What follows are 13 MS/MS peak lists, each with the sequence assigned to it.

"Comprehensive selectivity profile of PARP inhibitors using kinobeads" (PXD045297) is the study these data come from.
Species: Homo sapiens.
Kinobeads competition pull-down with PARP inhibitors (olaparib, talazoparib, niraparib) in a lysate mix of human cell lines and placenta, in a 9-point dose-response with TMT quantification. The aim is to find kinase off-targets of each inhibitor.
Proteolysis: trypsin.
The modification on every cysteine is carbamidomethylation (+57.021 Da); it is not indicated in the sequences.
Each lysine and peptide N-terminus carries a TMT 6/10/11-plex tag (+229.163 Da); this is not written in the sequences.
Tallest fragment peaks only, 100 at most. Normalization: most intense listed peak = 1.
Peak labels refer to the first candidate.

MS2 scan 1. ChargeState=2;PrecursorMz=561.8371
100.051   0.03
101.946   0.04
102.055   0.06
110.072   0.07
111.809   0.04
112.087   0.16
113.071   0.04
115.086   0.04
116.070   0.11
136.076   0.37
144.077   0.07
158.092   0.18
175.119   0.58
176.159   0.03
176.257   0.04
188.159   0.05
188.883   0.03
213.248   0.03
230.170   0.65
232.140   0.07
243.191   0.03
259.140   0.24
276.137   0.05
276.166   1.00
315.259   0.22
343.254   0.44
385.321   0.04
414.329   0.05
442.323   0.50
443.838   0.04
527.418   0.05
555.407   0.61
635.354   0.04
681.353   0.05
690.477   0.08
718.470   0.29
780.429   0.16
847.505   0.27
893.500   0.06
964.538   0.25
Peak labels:
276.166	y(2)
230.170	tag ion
555.407	b(3)
175.119	y(1)
442.323	b(2)
343.254	b(1)
136.076	immonium Y
718.470	b(4)
847.505	b(5)
259.140	y(2)-NH3
315.259	a(1)
158.092	y(1)-NH3
112.087	immonium R-NH3
780.429	y(6)
690.477	a(4)
102.055	immonium E
681.353	y(5)
414.329	a(2)
Proposed peptide: LVLYETR [fairly confident, 95%]
Chemical formula: C49[13C]4H88N11[15N]O14
Theoretical neutral mass: 1121.6647 Da
Cleavages seen: 6 of 6
Neutral mass: 1121.660 Da

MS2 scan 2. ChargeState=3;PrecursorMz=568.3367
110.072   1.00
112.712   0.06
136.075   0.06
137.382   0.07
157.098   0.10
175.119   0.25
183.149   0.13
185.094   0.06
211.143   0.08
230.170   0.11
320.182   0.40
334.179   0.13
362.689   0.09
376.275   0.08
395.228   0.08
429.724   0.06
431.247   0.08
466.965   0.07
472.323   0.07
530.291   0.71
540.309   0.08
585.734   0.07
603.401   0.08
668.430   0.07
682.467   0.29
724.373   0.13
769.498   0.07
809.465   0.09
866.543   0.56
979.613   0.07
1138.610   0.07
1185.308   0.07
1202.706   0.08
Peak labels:
110.072	immonium H
530.291	b(2)
866.543	y(8)
682.467	y(6)
175.119	y(1)
334.179	b(3) 2+
724.373	b(4)
183.149	internal LP-CO
230.170	tag ion
362.689	b(4) 2+
211.143	internal LP
395.228	internal LPSP
769.498	y(7)
472.323	y(4)
Proposed peptide: WNHGLPSPLLLAR [confident, 99%]
Chemical formula: C77[13C]4H128N21[15N]O18
Theoretical neutral mass: 1701.9881 Da
Cleavages seen: 8 of 12
Neutral mass: 1701.988 Da

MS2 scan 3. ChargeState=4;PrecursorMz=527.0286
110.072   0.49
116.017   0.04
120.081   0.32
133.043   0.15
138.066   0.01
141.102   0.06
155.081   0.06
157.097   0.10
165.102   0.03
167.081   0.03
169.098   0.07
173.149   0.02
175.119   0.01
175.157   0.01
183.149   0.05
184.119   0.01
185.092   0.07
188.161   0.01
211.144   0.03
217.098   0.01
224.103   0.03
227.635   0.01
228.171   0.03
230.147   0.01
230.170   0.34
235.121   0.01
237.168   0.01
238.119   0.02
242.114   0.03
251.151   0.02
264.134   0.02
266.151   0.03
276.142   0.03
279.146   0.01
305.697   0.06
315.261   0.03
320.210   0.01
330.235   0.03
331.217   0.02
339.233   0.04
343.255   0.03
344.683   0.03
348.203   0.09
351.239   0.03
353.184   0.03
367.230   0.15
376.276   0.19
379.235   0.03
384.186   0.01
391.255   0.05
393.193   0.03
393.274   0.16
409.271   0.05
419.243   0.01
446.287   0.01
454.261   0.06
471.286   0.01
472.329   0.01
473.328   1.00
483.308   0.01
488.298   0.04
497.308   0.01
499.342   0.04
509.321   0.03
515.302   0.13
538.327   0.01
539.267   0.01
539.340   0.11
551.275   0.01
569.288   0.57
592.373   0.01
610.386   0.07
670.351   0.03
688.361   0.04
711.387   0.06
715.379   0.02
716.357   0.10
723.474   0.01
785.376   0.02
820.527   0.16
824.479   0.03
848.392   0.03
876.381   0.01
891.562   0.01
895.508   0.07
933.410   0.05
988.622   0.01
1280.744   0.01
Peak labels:
473.328	y(2)
569.288	b(3)
110.072	immonium H
230.170	tag ion
120.081	immonium F
376.276	y(1)
820.527	y(5)
133.043	immonium C(cam)
367.230	b(1)
157.097	internal PS-CO
716.357	b(4)
348.203	internal PLH
169.098	internal PA
610.386	y(3)
185.092	internal PS
305.697	y(3) 2+
454.261	b(2)
141.102	internal PA-CO
155.081	internal GP
183.149	internal PL-CO
933.410	b(6)
688.361	a(4)
339.233	a(1)
848.392	a(5)
266.151	internal PAP
242.114	internal GPS
353.184	internal PSPA
379.235	internal PAPL
276.142	b(3)-H2O 2+
211.144	internal PL
167.081	internal PS-H2O
224.103	internal GPS-H2O
251.151	internal LH
227.635	b(2) 2+
876.381	b(5)
551.275	b(3)-H2O
538.327	y(8) 2+
988.622	y(7)
723.474	y(4)
419.243	internal APLH
891.562	y(6)
237.168	y(2) 2+
446.287	y(6) 2+
592.373	y(3)-H2O
235.121	internal HP
184.119	b(1) 2+
Proposed peptide: HSDFCGPSPAPLHPK [confident, 99%]
Chemical formula: C89[13C]8H147N23[15N]2O25S
Theoretical neutral mass: 2104.0930 Da
Cleavages seen: 14 of 14
Neutral mass: 2104.085 Da

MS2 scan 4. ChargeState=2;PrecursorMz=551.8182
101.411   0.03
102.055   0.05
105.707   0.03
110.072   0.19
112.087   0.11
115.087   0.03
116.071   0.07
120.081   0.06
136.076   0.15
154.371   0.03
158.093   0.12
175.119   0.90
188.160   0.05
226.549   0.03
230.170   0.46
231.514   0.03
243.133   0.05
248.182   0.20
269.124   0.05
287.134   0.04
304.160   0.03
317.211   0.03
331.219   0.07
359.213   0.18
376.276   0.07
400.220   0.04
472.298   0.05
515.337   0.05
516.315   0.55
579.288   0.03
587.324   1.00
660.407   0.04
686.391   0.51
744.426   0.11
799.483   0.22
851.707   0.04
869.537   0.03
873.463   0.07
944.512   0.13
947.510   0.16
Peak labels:
587.324	b(3)
175.119	y(1)
516.315	y(4)
686.391	b(4)
230.170	tag ion
799.483	b(5)
359.213	b(1)
158.093	y(1)-NH3
112.087	immonium R-NH3
744.426	y(6)
331.219	a(1)
102.055	immonium E
472.298	b(2)
243.133	internal LE
287.134	y(2)-NH3
400.220	y(3)-NH3
304.160	y(2)
Proposed peptide: EIDVLER [confident, 98%]
Chemical formula: C45[13C]4H84N11[15N]O16
Theoretical neutral mass: 1101.6233 Da
Cleavages seen: 6 of 6
Neutral mass: 1101.622 Da

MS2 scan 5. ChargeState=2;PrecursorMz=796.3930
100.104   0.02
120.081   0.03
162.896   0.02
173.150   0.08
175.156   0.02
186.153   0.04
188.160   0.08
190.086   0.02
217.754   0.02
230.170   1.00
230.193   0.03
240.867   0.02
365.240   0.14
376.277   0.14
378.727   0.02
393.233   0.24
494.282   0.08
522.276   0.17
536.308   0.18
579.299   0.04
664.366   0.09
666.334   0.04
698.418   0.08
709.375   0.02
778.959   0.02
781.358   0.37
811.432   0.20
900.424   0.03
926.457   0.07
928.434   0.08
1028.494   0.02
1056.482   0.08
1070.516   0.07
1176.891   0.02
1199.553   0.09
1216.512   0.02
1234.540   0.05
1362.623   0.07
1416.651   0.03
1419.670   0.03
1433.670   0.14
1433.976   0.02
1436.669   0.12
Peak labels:
230.170	tag ion
781.358	b(5)
393.233	b(1)
811.432	y(4)
536.308	y(2)
522.276	b(2)
365.240	a(1)
376.277	y(1)
664.366	y(3)
1199.553	y(8)
1056.482	b(7)
494.282	a(2)
928.434	b(6)
926.457	y(5)
1070.516	y(7)
666.334	b(4)
579.299	b(3)
120.081	immonium F
1028.494	a(7)
1216.512	b(8)
Proposed peptide: YEGSDFQCK [confident, 99%]
Chemical formula: C64[13C]8H108N14[15N]2O22S
Theoretical neutral mass: 1590.7754 Da
Cleavages seen: 8 of 8
Neutral mass: 1590.771 Da

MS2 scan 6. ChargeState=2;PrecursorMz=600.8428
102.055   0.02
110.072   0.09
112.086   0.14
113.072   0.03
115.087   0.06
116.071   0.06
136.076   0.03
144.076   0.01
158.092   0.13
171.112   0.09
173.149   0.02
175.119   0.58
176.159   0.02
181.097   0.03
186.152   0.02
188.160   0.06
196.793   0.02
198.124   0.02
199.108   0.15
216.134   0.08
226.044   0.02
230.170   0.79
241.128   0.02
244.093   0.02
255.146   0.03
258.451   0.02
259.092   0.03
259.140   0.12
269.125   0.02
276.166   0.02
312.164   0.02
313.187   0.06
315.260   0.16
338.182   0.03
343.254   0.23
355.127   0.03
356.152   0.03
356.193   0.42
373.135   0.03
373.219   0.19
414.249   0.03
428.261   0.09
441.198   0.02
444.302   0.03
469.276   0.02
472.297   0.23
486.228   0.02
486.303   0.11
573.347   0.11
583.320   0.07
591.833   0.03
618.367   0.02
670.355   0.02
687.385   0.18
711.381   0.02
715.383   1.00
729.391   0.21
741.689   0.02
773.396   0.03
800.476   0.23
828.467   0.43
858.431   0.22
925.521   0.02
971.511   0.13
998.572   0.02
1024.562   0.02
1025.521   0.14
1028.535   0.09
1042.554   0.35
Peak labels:
715.383	b(4)
230.170	tag ion
175.119	y(1)
828.467	b(5)
356.193	y(3)-NH3
472.297	b(2)
343.254	b(1)
800.476	a(5)
858.431	y(7)
729.391	y(6)
373.219	y(3)
687.385	a(4)
315.260	a(1)
199.108	internal PT
112.086	immonium R-NH3
158.092	y(1)-NH3
259.140	y(2)-NH3
486.303	y(4)
573.347	a(3)
171.112	internal PT-CO
444.302	a(2)
355.127	internal EEN-H2O
373.135	internal EEN
181.097	internal PT-H2O
591.833	prec-H2O 2+
259.092	internal EE
711.381	y(6)-H2O
244.093	internal EN
469.276	y(4)-NH3
102.055	immonium E
925.521	b(6)
276.166	y(2)
Proposed peptide: LEENLPTR [fairly confident, 95%]
Chemical formula: C49[13C]4H90N13[15N]O17
Theoretical neutral mass: 1199.6713 Da
Cleavages seen: 6 of 7
Neutral mass: 1199.671 Da

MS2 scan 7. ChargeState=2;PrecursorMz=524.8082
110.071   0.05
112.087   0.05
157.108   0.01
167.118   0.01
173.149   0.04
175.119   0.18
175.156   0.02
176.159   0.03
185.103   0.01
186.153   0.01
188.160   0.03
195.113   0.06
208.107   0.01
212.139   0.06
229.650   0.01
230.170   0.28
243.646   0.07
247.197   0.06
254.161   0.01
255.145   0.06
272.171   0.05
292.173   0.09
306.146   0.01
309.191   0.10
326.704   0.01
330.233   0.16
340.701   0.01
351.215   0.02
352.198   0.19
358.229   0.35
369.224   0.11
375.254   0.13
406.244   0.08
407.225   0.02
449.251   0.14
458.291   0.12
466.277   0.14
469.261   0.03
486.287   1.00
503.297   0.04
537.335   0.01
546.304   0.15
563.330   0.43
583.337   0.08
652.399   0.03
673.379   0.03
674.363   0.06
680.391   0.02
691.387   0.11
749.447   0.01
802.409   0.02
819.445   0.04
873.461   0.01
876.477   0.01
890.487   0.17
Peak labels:
486.287	b(2)
563.330	y(5)
358.229	b(1)
230.170	tag ion
352.198	y(3)-NH3
175.119	y(1)
330.233	a(1)
546.304	y(5)-NH3
449.251	y(4)-NH3
466.277	y(4)
458.291	a(2)
691.387	y(6)
369.224	y(3)
583.337	b(3)
255.145	y(2)-NH3
674.363	y(6)-NH3
195.113	internal PP
112.087	immonium R-NH3
272.171	y(2)
652.399	a(4)
469.261	b(2)-NH3
680.391	b(4)
351.215	y(3)-H2O
254.161	y(2)-H2O
157.108	y(1)-H2O
167.118	internal PP-CO
Proposed peptide: QQPPPPR [confident, 99%]
Chemical formula: C44[13C]4H78N13[15N]O12
Theoretical neutral mass: 1047.6028 Da
Cleavages seen: 6 of 6
Neutral mass: 1047.602 Da

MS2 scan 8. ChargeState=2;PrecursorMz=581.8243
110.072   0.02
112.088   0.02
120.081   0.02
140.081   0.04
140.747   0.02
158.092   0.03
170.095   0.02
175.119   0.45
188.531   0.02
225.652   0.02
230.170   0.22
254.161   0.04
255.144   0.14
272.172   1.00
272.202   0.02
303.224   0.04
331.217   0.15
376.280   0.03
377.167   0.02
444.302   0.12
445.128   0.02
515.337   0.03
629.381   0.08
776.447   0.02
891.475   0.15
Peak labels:
272.172	y(2)
175.119	y(1)
230.170	tag ion
331.217	b(1)
891.475	b(6)
255.144	y(2)-NH3
444.302	b(2)
629.381	b(4)
254.161	y(2)-H2O
303.224	a(1)
515.337	b(3)
158.092	y(1)-NH3
776.447	b(5)
120.081	immonium F
112.088	immonium R-NH3
Proposed peptide: TIANFDPR [confident, 99%]
Chemical formula: C49[13C]4H84N13[15N]O15
Theoretical neutral mass: 1161.6345 Da
Cleavages seen: 7 of 7
Neutral mass: 1161.634 Da

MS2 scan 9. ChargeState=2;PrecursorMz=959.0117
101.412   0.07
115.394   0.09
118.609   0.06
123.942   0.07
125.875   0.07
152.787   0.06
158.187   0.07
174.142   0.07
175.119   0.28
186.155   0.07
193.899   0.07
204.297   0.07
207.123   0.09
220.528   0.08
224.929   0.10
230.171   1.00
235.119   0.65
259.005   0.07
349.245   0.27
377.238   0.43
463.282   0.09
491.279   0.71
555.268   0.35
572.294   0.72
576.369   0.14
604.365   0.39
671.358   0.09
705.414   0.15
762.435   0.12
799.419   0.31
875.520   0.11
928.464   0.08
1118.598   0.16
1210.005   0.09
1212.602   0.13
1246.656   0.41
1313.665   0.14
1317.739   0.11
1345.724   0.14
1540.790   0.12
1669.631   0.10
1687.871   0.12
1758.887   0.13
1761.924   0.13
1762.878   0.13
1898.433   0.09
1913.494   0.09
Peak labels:
230.171	tag ion
572.294	y(4)
491.279	b(2)
235.119	internal PH
377.238	b(1)
1246.656	b(9)
604.365	b(3)
555.268	y(4)-NH3
799.419	y(6)
175.119	y(1)
349.245	a(1)
1118.598	b(8)
705.414	b(4)
576.369	a(3)
1313.665	y(11)
1345.724	b(10)
1212.602	y(10)
1540.790	y(13)
762.435	b(5)
1317.739	a(10)
875.520	b(6)
463.282	a(2)
671.358	y(5)
207.123	internal PH-CO
928.464	y(7)
Proposed peptide: FNLTGLNEQVPHYR [confident, 99%]
Chemical formula: C84[13C]4H134N23[15N]O24
Theoretical neutral mass: 1916.0107 Da
Cleavages seen: 11 of 13
Neutral mass: 1916.009 Da

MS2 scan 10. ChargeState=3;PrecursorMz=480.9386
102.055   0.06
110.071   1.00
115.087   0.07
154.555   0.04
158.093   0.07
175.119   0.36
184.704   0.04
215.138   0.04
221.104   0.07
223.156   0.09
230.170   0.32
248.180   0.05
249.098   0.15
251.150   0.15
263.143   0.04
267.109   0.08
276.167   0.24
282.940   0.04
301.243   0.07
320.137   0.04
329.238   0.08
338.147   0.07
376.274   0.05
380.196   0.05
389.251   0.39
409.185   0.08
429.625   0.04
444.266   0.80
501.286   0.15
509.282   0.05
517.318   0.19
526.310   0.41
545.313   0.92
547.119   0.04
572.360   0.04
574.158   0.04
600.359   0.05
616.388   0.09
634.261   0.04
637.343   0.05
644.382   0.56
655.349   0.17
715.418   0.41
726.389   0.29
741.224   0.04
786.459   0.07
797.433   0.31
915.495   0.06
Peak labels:
110.071	immonium H
545.313	b(3)
444.266	b(2)
644.382	b(4)
526.310	y(4)
715.418	b(5)
389.251	y(3)
175.119	y(1)
230.170	tag ion
797.433	y(7)
726.389	y(6)
276.167	y(2)
517.318	a(3)
655.349	y(5)
251.150	internal HL
249.098	internal EH-H2O
616.388	a(4)
223.156	internal HL-CO
409.185	internal AAEH
267.109	internal EH
329.238	b(1)
158.093	y(1)-NH3
338.147	internal AEH
786.459	b(6)
301.243	a(1)
102.055	immonium E
915.495	b(7)
380.196	internal EHL
509.282	y(4)-NH3
637.343	y(5)-H2O
320.137	internal AEH-H2O
215.138	internal LT
Proposed peptide: VDTVAAEHLTR [confident, 99%]
Chemical formula: C59[13C]4H106N17[15N]O20
Theoretical neutral mass: 1439.7935 Da
Cleavages seen: 10 of 10
Neutral mass: 1439.794 Da

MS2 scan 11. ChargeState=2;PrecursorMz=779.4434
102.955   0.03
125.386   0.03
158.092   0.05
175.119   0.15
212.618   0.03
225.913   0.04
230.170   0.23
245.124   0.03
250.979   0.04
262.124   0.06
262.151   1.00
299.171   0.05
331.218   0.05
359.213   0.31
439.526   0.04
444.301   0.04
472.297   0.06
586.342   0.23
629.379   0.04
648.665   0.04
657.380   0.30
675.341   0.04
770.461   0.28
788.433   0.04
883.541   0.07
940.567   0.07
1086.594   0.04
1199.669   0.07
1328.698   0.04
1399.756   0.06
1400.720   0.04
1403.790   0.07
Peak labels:
262.151	y(2)
359.213	b(1)
657.380	b(4)
770.461	b(5)
586.342	b(3)
230.170	tag ion
175.119	y(1)
1199.669	y(12)
883.541	b(6)
940.567	b(7)
472.297	b(2)
331.218	a(1)
158.092	y(1)-NH3
299.171	internal LNA
675.341	y(7)
629.379	a(4)
788.433	y(8)
1086.594	y(11)
444.301	a(2)
245.124	y(2)-NH3
Proposed peptide: ELNALIGLAGDSR [confident, 99%]
Chemical formula: C64[13C]4H117N18[15N]O22
Theoretical neutral mass: 1556.8725 Da
Cleavages seen: 9 of 12
Neutral mass: 1556.872 Da

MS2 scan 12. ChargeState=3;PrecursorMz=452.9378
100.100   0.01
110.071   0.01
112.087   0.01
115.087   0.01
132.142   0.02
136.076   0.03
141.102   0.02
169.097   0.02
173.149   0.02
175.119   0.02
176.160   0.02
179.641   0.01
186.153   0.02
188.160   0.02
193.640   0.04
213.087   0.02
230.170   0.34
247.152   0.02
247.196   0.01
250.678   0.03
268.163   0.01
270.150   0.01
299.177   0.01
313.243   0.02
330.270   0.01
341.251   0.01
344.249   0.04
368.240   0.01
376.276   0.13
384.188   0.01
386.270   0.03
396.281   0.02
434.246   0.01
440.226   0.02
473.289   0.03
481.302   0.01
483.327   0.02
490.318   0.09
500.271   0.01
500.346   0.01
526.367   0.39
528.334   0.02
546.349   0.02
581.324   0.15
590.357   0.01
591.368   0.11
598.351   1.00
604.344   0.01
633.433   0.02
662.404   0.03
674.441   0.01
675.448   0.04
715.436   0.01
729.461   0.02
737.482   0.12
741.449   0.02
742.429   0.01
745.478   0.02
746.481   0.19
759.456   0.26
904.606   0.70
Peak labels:
598.351	b(3)
230.170	tag ion
759.456	y(5)
581.324	b(3)-NH3
376.276	y(1)
591.368	y(3)
490.318	y(2)
193.640	b(1) 2+
662.404	y(4)
386.270	b(1)
473.289	y(2)-NH3
213.087	internal PD
741.449	y(5)-H2O
169.097	internal PA
141.102	internal PA-CO
483.327	b(2)
112.087	immonium R-NH3
742.429	y(5)-NH3
384.188	internal PATN
434.246	b(6) 2+
Proposed peptide: RPDPATNK [confident, 99%]
Chemical formula: C53[13C]8H103N15[15N]2O17
Theoretical neutral mass: 1355.7927 Da
Cleavages seen: 7 of 7
Neutral mass: 1355.792 Da

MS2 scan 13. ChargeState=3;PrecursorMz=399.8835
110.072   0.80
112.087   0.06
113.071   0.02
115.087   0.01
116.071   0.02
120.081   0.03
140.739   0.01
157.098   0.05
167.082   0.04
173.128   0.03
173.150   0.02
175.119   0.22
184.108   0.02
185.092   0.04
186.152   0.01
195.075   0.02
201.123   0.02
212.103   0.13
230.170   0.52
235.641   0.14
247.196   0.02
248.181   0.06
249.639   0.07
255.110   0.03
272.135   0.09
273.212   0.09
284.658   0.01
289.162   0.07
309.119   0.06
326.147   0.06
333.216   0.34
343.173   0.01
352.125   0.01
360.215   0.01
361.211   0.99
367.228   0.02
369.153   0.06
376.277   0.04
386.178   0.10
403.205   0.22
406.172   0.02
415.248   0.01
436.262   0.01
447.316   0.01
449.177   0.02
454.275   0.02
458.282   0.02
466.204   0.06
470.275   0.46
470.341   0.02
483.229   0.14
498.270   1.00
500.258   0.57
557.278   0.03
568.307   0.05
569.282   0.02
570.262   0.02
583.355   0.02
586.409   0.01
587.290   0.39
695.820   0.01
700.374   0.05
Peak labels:
498.270	b(2)
361.211	b(1)
110.072	immonium H
500.258	y(4)
230.170	tag ion
470.275	a(2)
587.290	y(5)
333.216	a(1)
175.119	y(1)
403.205	y(3)
483.229	y(4)-NH3
212.103	internal PN
386.178	y(3)-NH3
272.135	y(2)-NH3
249.639	b(2) 2+
289.162	y(2)
326.147	internal PNN
112.087	immonium R-NH3
157.098	internal SP-CO
700.374	y(6)
185.092	internal SP
167.082	internal SP-H2O
173.128	internal IS-CO
570.262	y(5)-NH3
201.123	internal IS
583.355	a(3)
184.108	internal PN-CO
569.282	y(5)-H2O
Proposed peptide: MHISPNNR [confident, 99%]
Chemical formula: C47[13C]4H85N16[15N]O14S
Theoretical neutral mass: 1196.6287 Da
Cleavages seen: 7 of 7
Neutral mass: 1196.629 Da